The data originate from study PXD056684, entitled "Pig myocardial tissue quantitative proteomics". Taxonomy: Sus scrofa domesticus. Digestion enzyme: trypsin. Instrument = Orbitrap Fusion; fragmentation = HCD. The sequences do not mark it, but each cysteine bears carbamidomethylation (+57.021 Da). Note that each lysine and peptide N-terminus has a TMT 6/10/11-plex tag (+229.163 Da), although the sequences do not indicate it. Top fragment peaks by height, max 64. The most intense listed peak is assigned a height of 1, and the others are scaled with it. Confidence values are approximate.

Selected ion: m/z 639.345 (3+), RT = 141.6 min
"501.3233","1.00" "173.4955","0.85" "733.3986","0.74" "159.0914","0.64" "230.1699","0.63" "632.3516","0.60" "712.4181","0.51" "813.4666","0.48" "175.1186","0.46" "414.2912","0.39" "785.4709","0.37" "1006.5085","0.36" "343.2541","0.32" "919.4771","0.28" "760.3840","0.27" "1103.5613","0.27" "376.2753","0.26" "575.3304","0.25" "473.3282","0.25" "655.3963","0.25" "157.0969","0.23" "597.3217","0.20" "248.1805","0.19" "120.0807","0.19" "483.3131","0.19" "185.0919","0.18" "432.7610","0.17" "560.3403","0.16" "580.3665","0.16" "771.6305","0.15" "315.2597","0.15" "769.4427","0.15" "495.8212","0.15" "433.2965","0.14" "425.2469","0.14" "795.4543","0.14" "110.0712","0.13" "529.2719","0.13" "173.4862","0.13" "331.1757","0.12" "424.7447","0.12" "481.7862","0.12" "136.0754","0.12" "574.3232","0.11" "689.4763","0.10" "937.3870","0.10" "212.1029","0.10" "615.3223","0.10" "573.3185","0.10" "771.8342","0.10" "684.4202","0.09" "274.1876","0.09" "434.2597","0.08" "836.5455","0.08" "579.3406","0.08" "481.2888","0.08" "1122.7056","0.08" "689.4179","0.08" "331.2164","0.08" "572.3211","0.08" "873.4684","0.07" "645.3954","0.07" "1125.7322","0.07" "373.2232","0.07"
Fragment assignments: 120.0807 [F immonium], 157.0969 [SP-28 internal], 159.0914 [W immonium], 175.1186 [y1], 185.0919 [SP internal], 212.1029 [PGG internal], 230.1699 [tag ion], 274.1876 [y2], 315.2597 [a1], 343.2541 [b1], 414.2912 [b2], 473.3282 [a3], 483.3131 [b3-18], 501.3233 [b3], 575.3304 [y5], 580.3665 [b4-18], 615.3223 [y6-17], 632.3516 [y6], 655.3963 [b5], 684.4202 [a6], 712.4181 [b6], 733.3986 [y7], 785.4709 [a7], 795.4543 [b7-18], 813.4666 [b7], 919.4771 [y8], 1006.5085 [y9], 1103.5613 [y10]
Rank 1: LASPGGTPSWTGPGFVR
Match probability: 99%
Calculated mass: 1915.0155 Da | Bond coverage: 13 of 16 | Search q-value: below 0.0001 | Measured neutral mass: 1915.013 Da | Stretches of unproven order: P4-G5, P13-F15